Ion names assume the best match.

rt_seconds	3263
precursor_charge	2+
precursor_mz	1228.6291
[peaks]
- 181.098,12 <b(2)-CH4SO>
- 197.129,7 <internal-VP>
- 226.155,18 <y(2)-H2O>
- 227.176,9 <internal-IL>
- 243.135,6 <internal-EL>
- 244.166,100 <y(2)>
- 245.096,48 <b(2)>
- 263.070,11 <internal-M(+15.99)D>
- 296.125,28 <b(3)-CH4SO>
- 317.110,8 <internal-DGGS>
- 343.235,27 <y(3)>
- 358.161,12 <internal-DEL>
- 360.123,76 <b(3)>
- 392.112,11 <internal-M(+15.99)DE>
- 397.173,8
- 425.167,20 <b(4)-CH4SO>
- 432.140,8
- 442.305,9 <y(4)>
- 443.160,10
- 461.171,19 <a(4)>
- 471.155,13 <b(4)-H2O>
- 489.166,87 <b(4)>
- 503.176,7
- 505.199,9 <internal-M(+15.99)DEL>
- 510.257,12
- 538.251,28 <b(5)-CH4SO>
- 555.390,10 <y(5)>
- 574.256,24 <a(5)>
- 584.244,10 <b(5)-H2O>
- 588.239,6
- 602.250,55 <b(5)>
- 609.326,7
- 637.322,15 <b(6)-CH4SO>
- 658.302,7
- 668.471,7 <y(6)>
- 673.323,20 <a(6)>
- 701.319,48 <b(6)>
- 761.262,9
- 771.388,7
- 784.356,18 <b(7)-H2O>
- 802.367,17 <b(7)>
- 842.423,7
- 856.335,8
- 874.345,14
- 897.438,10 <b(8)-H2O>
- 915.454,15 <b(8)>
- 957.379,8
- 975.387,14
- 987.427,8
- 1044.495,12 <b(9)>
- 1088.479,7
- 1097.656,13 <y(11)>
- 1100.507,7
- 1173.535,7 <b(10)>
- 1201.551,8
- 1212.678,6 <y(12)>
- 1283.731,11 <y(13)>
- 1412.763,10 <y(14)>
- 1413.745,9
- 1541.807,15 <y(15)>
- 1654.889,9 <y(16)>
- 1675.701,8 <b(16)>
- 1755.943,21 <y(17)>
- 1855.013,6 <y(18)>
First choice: PM(+15.99)DELVTLEEADGGSDILLVVPK (confidence 95%)
Mods: oxidation on M2
Molecular formula: C107H178N24O39S
Monoisotopic mass: 2455.2404 Da
Error: +1.3 ppm
Backbone bonds with an ion: 17 of 22
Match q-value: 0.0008
From protein: Calcium-binding and coiled-coil domain-containing protein 1 (CALCOCO1, Q9P1Z2)
Taxon: Homo sapiens
Precursor neutral mass: 2455.244 Da

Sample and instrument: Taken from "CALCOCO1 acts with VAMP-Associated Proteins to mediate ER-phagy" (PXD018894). The specimen is from Homo sapiens. Sample details: strain: Flp-In T-REx HEK293; material: cell lysate; genotype: stable expression of EGFP-CALCOCO1; treatment: bait: EGFP-CALCOCO1; extract: GFP immunoprecipitate. Cleaved with trypsin. Acquisition details: instrument Q Exactive, fragmentation HCD.